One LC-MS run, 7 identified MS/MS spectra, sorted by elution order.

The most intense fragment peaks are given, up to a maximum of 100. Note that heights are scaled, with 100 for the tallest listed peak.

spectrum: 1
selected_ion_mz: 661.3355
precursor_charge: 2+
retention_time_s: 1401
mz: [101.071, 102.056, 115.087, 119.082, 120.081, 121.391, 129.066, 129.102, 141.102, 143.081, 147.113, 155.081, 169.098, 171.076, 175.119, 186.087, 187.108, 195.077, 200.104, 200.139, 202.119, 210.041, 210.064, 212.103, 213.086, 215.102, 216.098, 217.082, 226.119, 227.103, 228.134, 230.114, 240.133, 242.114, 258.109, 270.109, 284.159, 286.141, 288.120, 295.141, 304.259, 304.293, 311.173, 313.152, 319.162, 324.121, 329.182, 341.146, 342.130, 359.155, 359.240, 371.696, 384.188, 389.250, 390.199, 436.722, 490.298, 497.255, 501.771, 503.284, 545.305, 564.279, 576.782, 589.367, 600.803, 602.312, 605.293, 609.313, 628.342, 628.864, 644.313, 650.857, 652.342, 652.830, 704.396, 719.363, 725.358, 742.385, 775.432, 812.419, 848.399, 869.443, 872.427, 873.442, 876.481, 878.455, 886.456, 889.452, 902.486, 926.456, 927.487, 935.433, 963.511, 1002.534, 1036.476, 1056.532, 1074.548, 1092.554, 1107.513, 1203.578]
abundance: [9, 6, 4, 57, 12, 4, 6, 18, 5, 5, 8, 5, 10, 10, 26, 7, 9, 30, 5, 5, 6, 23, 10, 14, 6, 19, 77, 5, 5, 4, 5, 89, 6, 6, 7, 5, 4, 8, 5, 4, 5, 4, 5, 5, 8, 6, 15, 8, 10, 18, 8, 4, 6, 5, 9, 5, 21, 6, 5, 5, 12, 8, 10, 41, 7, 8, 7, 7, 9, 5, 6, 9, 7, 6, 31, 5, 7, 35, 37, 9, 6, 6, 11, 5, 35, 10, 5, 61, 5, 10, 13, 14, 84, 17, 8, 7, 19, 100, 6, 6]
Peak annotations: 175.119 [y1+ +R] | 389.250 [y3+ +TI] | 490.298 [y4+ +T] | 589.367 [y5+ +V] | 704.396 [y6+ +D] | 775.432 [y7+ +A] | 876.481 [y8+ +T] | 963.511 [y9+ +S] | 1092.554 [y10+ +E] | 230.114 [b2+ +TQ] | 359.155 [b3+ +E] | 1074.548 [y10-H2O+] | 1203.578 [y11-NH3+] | 212.103 [b2-H2O+] | 213.086 [b2-NH3+] | 341.146 [b3-H2O+] | 342.130 [b3-NH3+] | 202.119 [a2+] | 187.108 [int(DV-CO)] | 215.102 [int(DV)] | 217.082 [int(ES)] | 258.109 [int(QE)] | 270.109 [int(TAD-H2O)] | 286.141 [int(ADV)] | 288.120 [int(TAD)] | 101.071 [imm. Q] | 102.056 [imm. E]
Likeliest peptide: TQESTADVTTIR, 0.99
Modified residues: none | Protein match: Uncharacterized protein (TGGT1_212270, A0A125YX33) | Observed mass: 1320.656 Da

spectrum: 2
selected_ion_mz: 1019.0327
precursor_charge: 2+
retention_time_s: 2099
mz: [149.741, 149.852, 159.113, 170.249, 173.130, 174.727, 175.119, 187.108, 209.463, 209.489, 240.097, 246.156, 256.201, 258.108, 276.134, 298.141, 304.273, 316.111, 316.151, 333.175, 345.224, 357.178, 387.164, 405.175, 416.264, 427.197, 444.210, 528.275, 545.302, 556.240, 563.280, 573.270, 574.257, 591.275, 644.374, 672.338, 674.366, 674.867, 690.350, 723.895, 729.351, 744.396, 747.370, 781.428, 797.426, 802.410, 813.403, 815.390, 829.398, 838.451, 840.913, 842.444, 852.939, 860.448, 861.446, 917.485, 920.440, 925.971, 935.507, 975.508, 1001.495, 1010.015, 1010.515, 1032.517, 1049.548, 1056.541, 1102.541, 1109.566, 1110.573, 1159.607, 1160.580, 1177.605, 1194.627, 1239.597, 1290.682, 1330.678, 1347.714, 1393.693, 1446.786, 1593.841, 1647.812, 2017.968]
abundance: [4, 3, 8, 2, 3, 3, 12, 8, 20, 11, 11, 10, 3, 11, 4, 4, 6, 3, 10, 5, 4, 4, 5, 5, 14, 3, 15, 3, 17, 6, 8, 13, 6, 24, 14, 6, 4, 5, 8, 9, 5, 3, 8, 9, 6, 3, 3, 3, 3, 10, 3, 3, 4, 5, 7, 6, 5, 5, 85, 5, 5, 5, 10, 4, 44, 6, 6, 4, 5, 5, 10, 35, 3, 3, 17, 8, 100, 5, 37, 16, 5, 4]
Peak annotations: 175.119 [y1+ +R] | 246.156 [y2+ +A] | 345.224 [y3+ +V] | 416.264 [y4+ +A] | 545.302 [y5+ +E] | 644.374 [y6+ +V] | 781.428 [y7+ +H] | 838.451 [y8+ +G] | 935.507 [y9+ +P] | 1049.548 [y10+ +N] | 1177.605 [y11+ +Q] | 1290.682 [y12+ +L] | 1347.714 [y13+ +G] | 674.366 [y13++] | 1446.786 [y14+ +V] | 723.895 [y14++] | 1593.841 [y15+ +F] | 797.426 [y15++] | 861.446 [y16++ +Q] | 925.971 [y17++ +E] | 975.508 [y18++ +V] | 187.108 [b2+ +SV] | 316.151 [b3+ +E] | 444.210 [b4+ +Q] | 591.275 [b5+ +F] | 690.350 [b6+ +V] | 747.370 [b7+ +G] | 860.448 [b8+ +L] | 1102.541 [b10+ +QN] | 1393.693 [b13+ +PGH] | 528.275 [y5-NH3+] | 917.485 [y9-H2O+] | 1032.517 [y10-NH3+] | 1159.607 [y11-H2O+] | 1160.580 [y11-NH3+] | 1330.678 [y13-NH3+] | 852.939 [y16-NH3++] | 298.141 [b3-H2O+] | 573.270 [b5-H2O+] | 574.257 [b5-NH3+] | 672.338 [b6-H2O+] | 729.351 [b7-H2O+] | 842.444 [b8-H2O+] | 1239.597 [b12-NH3+] | 802.410 [b15-H2O++] | 159.113 [a2+] | 563.280 [a5+] | 1010.015 [p-H2O++] | 1010.515 [p-NH3++] | 240.097 [int(EQ-H2O)] | 258.108 [int(EQ)] | 276.134 [int(QF)] | 357.178 [int(VEQ)] | 387.164 [int(EQF-H2O)] | 405.175 [int(EQF)] | 674.867 [y13++ 13C]
Likeliest peptide: SVEQFVGLQNPGHVEAVAR, 0.99
Modified residues: none | Protein match: Prefoldin subunit 3 (TGGT1_257490, S7UZ96) | Observed mass: 2036.051 Da

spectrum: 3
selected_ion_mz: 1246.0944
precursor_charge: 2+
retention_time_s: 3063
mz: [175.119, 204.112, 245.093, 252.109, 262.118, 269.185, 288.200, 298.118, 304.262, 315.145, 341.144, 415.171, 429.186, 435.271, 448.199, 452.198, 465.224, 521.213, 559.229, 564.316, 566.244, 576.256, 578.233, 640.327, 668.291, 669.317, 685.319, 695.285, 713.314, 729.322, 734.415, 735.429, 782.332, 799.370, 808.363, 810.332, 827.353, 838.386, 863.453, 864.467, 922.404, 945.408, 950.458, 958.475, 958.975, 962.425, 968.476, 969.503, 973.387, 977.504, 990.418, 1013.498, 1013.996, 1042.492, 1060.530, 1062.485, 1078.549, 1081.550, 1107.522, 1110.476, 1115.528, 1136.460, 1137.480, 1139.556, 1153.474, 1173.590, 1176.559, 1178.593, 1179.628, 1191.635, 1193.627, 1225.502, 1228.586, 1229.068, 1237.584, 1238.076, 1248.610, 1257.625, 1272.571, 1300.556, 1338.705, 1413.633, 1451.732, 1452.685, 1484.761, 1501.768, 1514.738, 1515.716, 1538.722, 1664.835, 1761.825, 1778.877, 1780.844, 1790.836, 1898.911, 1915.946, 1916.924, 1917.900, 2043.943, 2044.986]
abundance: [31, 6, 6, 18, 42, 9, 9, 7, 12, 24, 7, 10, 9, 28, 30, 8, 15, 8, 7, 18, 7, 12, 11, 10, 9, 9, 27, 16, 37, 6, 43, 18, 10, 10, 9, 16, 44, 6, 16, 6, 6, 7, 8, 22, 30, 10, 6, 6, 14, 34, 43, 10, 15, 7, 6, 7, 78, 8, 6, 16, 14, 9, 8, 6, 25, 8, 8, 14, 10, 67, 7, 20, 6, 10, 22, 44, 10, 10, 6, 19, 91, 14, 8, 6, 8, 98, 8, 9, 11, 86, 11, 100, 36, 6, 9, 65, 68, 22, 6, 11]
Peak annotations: 175.119 [y1+ +R] | 288.200 [y2+ +L] | 435.271 [y3+ +F] | 564.316 [y4+ +E] | 734.415 [y6+ +GI] | 863.453 [y7+ +E] | 977.504 [y8+ +N] | 1078.549 [y9+ +T] | 1191.635 [y10+ +L] | 1338.705 [y11+ +F] | 1501.768 [y12+ +Y] | 1664.835 [y13+ +Y] | 1778.877 [y14+ +N] | 1915.946 [y15+ +H] | 958.475 [y15++] | 1115.528 [y17++ +WQ] | 262.118 [b2+ +FN] | 448.199 [b3+ +W] | 576.256 [b4+ +Q] | 713.314 [b5+ +H] | 827.353 [b6+ +N] | 990.418 [b7+ +Y] | 1153.474 [b8+ +Y] | 1300.556 [b9+ +F] | 1413.633 [b10+ +L] | 1060.530 [y9-H2O+] | 1484.761 [y12-NH3+] | 1761.825 [y14-NH3+] | 1898.911 [y15-NH3+] | 1013.498 [y16-H2O++] | 1013.996 [y16-NH3++] | 245.093 [b2-NH3+] | 559.229 [b4-NH3+] | 810.332 [b6-NH3+] | 973.387 [b7-NH3+] | 1136.460 [b8-NH3+] | 685.319 [a5+] | 962.425 [a7+] | 1237.584 [p-NH3++] | 252.109 [int(HN)] | 315.145 [int(WQ)] | 415.171 [int(HNY)] | 429.186 [int(NWQ)] | 566.244 [int(NWQH)] | 578.233 [int(HNYY)] | 958.975 [y15++ 13C] | 1238.076 [p-NH3++ 13C]
Likeliest peptide: FNWQHNYYFLTNEGIEFLR, 0.99
Modified residues: none | Protein match: Ribosomal protein RPS10 (TGGT1_275810, A0A125YIP7) | Observed mass: 2490.174 Da

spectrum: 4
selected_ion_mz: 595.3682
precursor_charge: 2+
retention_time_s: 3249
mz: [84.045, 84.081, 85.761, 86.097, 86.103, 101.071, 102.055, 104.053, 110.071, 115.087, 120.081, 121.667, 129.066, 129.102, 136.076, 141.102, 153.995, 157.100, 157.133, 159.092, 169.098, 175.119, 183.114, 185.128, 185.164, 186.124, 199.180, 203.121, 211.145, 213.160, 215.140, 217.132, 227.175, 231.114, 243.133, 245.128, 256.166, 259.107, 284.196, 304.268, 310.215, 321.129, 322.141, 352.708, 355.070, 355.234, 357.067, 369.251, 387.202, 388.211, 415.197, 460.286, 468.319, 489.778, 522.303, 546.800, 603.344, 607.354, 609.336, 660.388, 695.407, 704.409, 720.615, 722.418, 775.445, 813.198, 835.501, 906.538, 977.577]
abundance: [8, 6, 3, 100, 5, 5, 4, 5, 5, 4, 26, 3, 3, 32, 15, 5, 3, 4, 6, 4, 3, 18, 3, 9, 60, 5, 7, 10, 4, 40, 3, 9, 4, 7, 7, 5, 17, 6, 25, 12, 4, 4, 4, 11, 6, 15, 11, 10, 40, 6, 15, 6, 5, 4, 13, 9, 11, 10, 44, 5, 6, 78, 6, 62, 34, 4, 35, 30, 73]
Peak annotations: 175.119 [y1+ +R] | 522.303 [y4+ +SFL] | 609.336 [y5+ +S] | 722.418 [y6+ +L] | 835.501 [y7+ +L] | 906.538 [y8+ +A] | 977.577 [y9+ +A] | 213.160 [b2+ +VL] | 284.196 [b3+ +A] | 355.234 [b4+ +A] | 468.319 [b5+ +L] | 704.409 [y6-H2O+] | 352.708 [y6-H2O++] | 185.164 [a2+] | 157.133 [int(LA-CO)] | 185.128 [int(LA)] | 199.180 [int(LL-CO)] | 227.175 [int(LL)] | 256.166 [int(LAA)] | 322.141 [int(SSF)] | 369.251 [int(LAAL)] | 86.097 [imm. L/I] | 120.081 [imm. F]
Likeliest peptide: VLAALLSSFLR, 0.99
Modified residues: none | Protein match: Uncharacterized protein (TGGT1_310300, S7USY1) | Observed mass: 1188.722 Da

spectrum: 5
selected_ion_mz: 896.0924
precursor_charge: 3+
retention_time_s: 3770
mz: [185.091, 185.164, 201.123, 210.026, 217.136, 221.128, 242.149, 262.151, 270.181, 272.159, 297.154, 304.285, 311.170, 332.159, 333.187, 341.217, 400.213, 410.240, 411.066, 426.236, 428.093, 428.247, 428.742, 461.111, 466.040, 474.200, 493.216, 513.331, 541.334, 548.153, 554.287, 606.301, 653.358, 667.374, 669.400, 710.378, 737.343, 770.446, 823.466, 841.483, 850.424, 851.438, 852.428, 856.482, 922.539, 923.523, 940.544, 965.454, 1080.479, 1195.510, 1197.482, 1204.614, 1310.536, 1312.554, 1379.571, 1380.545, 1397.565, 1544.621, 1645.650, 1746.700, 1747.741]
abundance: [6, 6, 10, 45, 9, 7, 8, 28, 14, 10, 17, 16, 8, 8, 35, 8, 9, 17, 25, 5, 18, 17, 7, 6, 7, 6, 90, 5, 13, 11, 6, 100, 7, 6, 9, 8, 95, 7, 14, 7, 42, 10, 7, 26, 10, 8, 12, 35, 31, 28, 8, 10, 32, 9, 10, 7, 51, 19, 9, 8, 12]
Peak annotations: 262.151 [y2+ +SR] | 333.187 [y3+ +A] | 493.216 [y4+ +C(cam)] | 606.301 [y5+ +L] | 737.343 [y6+ +M] | 850.424 [y7+ +L] | 965.454 [y8+ +D] | 1080.479 [y9+ +D] | 1195.510 [y10+ +D] | 1310.536 [y11+ +D] | 1397.565 [y12+ +S] | 1544.621 [y13+ +F] | 270.181 [b3+ +GVL] | 428.247 [b5+ +SA] | 541.334 [b6+ +I] | 669.400 [b7+ +Q] | 770.446 [b8+ +T] | 841.483 [b9+ +A] | 940.544 [b10+ +V] | 1379.571 [y12-H2O+] | 1380.545 [y12-NH3+] | 410.240 [b5-H2O+] | 823.466 [b9-H2O+] | 922.539 [b10-H2O+] | 923.523 [b10-NH3+] | 201.123 [int(LS)] | 242.149 [int(IQ)] | 272.159 [int(LSA)] | 461.111 [int(DDDD)]
Likeliest peptide: GVLSAIQTAVTTFSDDDDLMLC(cam)ASR, 0.99
Modified residues: carbamidomethylation on C22 | Protein match: Putative anonymous antigen-1 (TGGT1_312630, S7W1P0) | Observed mass: 2685.255 Da

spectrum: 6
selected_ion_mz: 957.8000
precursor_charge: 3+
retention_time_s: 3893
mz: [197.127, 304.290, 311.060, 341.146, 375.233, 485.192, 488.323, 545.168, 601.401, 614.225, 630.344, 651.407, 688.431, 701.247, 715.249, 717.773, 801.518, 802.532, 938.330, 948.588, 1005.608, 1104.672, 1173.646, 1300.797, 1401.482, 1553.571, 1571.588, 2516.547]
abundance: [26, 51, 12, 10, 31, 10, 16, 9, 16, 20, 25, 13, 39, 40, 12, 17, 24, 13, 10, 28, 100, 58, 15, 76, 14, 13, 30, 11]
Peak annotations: 375.233 [y3+ +SLR] | 488.323 [y4+ +L] | 601.401 [y5+ +L] | 688.431 [y6+ +S] | 801.518 [y7+ +L] | 948.588 [y8+ +F] | 1005.608 [y9+ +G] | 1104.672 [y10+ +V] | 1300.797 [y12+ +PV] | 1571.588 [b14+] | 1553.571 [b14-H2O+] | 197.127 [int(VP)] | 614.225 [int(PEEEE)]
Likeliest peptide: AVPEEEEDQDDENAPVVGFLSLLSLR, 0.90
Modified residues: none | Protein match: P21-carboxy-terminal region-binding protein (TGGT1_228490, S7UXF2) | Observed mass: 2870.378 Da

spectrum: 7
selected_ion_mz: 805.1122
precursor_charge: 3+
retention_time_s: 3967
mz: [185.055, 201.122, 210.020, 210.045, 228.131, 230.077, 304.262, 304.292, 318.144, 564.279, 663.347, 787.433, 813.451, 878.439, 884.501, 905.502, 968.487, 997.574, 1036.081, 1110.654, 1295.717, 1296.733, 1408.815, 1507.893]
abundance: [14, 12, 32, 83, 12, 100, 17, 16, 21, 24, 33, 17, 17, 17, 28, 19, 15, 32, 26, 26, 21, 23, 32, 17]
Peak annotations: 813.451 [y6+] | 884.501 [y7+ +A] | 997.574 [y8+ +L] | 1110.654 [y9+ +I] | 1295.717 [y11+ +NA] | 1408.815 [y12+ +I] | 1507.893 [y13+ +V] | 1036.081 [y18++] | 230.077 [b2+ +DN] | 228.131 [int(NI)] | 318.144 [int(PGY)] | 564.279 [int(PGYFV)] | 663.347 [int(PGYFVV)]
Likeliest peptide: DNIPGYFVVINAILAAYYIRK, 0.90
Modified residues: none | Protein match: Dense granule protein 3 (GRA3, B6KEU8) | Observed mass: 2412.315 Da

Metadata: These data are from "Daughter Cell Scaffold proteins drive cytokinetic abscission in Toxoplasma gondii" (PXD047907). Taxonomy: Toxoplasma gondii GT1. Conditions of this sample: material: tachyzoites. Proteins were digested with trypsin. Acquisition instrument: Q Exactive.